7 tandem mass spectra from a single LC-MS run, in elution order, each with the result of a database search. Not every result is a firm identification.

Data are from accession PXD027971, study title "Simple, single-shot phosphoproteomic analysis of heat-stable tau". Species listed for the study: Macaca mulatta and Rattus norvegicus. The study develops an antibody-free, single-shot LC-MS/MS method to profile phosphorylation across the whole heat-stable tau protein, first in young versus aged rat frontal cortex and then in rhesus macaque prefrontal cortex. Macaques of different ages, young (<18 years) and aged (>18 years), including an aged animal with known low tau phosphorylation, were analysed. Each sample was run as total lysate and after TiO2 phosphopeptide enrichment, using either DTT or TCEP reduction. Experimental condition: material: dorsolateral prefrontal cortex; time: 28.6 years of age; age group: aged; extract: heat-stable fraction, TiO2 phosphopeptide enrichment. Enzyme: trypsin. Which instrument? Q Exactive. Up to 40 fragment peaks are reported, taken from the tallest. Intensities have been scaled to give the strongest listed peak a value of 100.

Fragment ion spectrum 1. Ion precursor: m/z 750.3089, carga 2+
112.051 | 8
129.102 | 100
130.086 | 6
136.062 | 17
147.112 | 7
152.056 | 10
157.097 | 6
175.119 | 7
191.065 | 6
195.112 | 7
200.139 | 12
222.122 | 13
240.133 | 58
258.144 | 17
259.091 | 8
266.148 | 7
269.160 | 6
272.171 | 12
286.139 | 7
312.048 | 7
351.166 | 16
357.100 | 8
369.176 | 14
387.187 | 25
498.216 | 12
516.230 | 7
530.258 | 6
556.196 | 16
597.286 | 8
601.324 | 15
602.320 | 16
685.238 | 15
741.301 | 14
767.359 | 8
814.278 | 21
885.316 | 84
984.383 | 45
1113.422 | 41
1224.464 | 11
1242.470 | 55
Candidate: EKEEVAEEAQSGGD with a sodium ion in place of a proton (+21.982 Da) (unlocalised) 0.90
From protein: Gamma-synuclein (EGK_19662, A0A8J8XDQ0)
Fragment matches:
y4 357.100
y6 556.196
y7 685.238
y8 814.278
y9 885.316
y10 984.383
y11 1113.422
y12 1242.470
b2 258.144
b3 387.187
b4 516.230
y12-H2O 1224.464
b2-H2O 240.133
b3-H2O 369.176
b4-H2O 498.216
b5-H2O 597.286
precursor-H2O 2+ 741.301
EE internal 259.091

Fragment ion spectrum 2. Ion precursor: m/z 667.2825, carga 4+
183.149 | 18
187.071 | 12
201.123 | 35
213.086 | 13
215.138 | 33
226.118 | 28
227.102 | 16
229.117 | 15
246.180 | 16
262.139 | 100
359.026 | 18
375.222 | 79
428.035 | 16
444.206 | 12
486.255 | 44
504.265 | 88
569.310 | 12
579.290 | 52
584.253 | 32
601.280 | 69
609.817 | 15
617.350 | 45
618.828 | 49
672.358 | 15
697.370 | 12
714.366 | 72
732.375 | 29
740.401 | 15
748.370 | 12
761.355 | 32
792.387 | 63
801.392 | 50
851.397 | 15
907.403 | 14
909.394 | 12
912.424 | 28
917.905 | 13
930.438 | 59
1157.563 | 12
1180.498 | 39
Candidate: KVEEDLKADEPS(+79.97)SEES(+79.97)DLEIDK as its M+1 isotope 0.55; alternatively KVEEDLKADEPSS(+79.97)EES(+79.97)DLEIDK as its M+1 isotope 0.45
Same sequence; the site is what is uncertain.
Fragment matches under the best match:
y2 262.139
y3 375.222
y4 504.265
y5 617.350
y6 732.375
b4 486.255
b5 601.280
b6 714.366
b10 1157.563
b10 2+ 579.290
y7-H3PO4 801.392
y8-H3PO4 930.438
b5-NH3 584.253
AD internal 187.071
VE-CO internal 201.123
EP internal 227.102
VE internal 229.117
KADE internal 444.206

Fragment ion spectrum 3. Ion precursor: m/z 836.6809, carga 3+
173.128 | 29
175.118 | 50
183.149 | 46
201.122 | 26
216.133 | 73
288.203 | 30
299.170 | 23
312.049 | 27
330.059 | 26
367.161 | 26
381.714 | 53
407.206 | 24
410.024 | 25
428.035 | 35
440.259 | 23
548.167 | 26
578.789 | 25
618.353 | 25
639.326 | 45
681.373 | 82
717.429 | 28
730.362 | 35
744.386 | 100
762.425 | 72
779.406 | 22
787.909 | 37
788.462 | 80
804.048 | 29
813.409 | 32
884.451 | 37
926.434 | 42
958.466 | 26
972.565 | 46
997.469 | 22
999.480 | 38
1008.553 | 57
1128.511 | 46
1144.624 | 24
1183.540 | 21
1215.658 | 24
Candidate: SKT(+79.97)PPSNLS(+79.97)PIEDAS(+79.97)PTEELR 0.60; alternatively SKTPPS(+79.97)NLS(+79.97)PIEDAS(+79.97)PTEELR 0.20; alternatively SKT(+79.97)PPS(+79.97)NLSPIEDAS(+79.97)PTEELR 0.05; alternatively something unlisted 0.15
Same sequence; the site is what is uncertain.
Fragment matches under the best match:
y1 175.118
y2 288.203
y6 744.386
b2 216.133
y7-H3PO4 813.409
y7-H3PO4 2+ 407.206
y8-H3PO4 884.451
y9-H3PO4 999.480
y10-H3PO4 1128.511
b3-H3PO4 299.170

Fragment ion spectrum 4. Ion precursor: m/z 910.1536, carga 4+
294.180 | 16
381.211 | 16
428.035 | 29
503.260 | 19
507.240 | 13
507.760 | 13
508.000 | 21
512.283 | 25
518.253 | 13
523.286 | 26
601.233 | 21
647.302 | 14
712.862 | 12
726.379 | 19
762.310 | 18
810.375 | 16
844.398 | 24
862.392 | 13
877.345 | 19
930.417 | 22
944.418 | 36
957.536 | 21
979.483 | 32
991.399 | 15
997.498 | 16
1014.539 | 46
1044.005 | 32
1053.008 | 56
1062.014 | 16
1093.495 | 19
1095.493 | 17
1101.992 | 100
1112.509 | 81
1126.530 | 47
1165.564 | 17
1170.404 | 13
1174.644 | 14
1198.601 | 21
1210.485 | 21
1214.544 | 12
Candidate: AKTQT(+79.97)PPAS(+79.97)PAPQPTEERLPSS(+79.97)PVYEDAASFK 0.65; alternatively AKTQT(+79.97)PPAS(+79.97)PAPQPTEERLPS(+79.97)SPVYEDAASFK 0.15; alternatively AKT(+79.97)QTPPAS(+79.97)PAPQPTEERLPSS(+79.97)PVYEDAASFK 0.05; alternatively something unlisted 0.15
Same sequence; the site is what is uncertain.
From protein: Src substrate cortactin (CTTN, A0A1D5RDP4)
Fragment matches under the best match:
y2 294.180
y3 381.211
y5 523.286
y8 930.417
y10 1126.530
y19 2+ 1101.992
y21 2+ 1214.544
b11 1210.485
y19-H3PO4 2+ 1053.008
y19-NH3 2+ 1093.495
y21-H3PO4 2+ 1165.564
b5-H3PO4 512.283
b9-H3PO4 944.418
b11-H3PO4 1112.509
PPAS(+79.97)PA internal 601.233
PTEERL internal 726.379

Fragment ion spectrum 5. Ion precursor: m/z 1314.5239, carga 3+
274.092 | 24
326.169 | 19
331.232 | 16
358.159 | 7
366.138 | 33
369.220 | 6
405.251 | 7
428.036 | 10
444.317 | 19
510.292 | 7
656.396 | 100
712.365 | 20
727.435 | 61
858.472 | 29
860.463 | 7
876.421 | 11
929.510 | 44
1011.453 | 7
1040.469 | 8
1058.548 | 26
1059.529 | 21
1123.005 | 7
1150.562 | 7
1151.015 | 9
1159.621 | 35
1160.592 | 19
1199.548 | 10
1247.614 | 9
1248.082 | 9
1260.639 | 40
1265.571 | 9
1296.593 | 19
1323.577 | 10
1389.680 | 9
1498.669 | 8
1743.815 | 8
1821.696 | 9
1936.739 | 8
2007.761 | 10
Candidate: IDEPSTPYHSMM(+15.99)GDDEDAC(+57.02)S(+79.97)DTETTEAMAPDILAK as its M+2 isotope 0.40; alternatively IDEPSTPYHSM(+15.99)MGDDEDAC(+57.02)S(+79.97)DTETTEAMAPDILAK as its M+2 isotope 0.30; alternatively something unlisted 0.30
Same sequence; the site is what is uncertain.
Fragment matches under the best match:
y3 331.232
y4 444.317
y6 656.396
y7 727.435
y8 858.472
y9 929.510
y10 1058.548
y11 1159.621
y12 1260.639
y13 1389.680
b3 358.159
b9 1040.469
b16 1821.696
b17 1936.739
b18 2007.761
PDI internal 326.169
PDILA internal 510.292

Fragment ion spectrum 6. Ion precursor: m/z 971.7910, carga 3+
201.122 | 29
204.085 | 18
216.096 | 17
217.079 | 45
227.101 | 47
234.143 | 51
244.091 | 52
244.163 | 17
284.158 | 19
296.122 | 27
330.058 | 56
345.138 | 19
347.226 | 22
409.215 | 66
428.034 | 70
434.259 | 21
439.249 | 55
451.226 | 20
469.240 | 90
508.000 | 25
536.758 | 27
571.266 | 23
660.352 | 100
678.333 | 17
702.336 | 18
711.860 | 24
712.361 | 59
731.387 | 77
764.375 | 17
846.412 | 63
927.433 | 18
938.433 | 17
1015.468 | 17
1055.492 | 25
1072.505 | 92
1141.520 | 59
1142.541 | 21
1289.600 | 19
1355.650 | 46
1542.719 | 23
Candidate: SLGTGAPVIESPYGETIS(+79.97)PEDAPESISK as its M+2 isotope 0.90
Backbone bonds with an ion: 8 of 27 | Residues the ladder does not order: S1-L2, G3-S18, P19-E20, P23-E24, S27-K28
Fragment matches:
y2 234.143
y3 347.226
y4 434.259
y6 660.352
y7 731.387
y8 846.412
y10 1072.505
y10 2+ 536.758
b2 201.122
y11-H3PO4 1141.520
y11-H3PO4 2+ 571.266
y13-H3PO4 1355.650
y13-H3PO4 2+ 678.333
b6-H2O 469.240
GTG internal 216.096
ES internal 217.079
PE internal 227.101
PVIE internal 439.249

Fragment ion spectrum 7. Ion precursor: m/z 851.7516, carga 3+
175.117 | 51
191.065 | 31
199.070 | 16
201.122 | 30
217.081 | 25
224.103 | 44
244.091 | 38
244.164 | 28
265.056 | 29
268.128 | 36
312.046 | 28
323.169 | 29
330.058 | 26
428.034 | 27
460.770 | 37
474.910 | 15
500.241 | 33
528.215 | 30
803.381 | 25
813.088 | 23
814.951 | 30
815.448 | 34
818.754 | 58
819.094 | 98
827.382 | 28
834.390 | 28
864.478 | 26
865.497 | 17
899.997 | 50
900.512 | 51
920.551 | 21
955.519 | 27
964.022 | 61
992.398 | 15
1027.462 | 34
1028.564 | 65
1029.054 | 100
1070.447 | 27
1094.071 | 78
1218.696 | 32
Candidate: S(+79.97)PTMEQAVQTASAHLPAPAPVGRR as its M+1 isotope 0.90
Backbone bonds with an ion: 9 of 23 | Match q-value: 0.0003 | Residues the ladder does not order: S1-P2, Q9-L15, P16-R23
Fragment matches:
y1 175.117
y9 920.551
y9 2+ 460.770
y16 2+ 814.951
y17 2+ 864.478
y18 2+ 899.997
y19 2+ 964.022
y20 2+ 1028.564
y21 2+ 1094.071
b2 265.056
y19-NH3 2+ 955.519
b3-H3PO4 268.128
b5-H3PO4 528.215
precursor-H3PO4 3+ 818.754
y16 2+ iso1 815.448
precursor-H3PO4 3+ iso1 819.094